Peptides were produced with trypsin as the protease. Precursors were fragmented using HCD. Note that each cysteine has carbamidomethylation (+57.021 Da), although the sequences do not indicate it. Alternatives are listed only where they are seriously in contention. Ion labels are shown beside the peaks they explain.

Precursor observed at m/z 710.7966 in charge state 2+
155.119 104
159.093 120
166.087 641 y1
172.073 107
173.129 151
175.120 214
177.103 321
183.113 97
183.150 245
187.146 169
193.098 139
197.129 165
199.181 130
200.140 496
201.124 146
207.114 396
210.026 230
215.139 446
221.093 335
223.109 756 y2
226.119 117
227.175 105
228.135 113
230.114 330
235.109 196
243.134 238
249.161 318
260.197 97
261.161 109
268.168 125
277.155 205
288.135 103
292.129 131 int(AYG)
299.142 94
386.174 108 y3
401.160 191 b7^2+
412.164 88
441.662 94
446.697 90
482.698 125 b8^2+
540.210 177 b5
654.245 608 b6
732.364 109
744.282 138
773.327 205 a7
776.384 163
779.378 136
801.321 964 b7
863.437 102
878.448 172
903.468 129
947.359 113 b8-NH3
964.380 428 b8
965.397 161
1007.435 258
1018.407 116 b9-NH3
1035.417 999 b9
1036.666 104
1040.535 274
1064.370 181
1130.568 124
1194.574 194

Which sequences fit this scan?
HSGEENFYAYGF [0.99]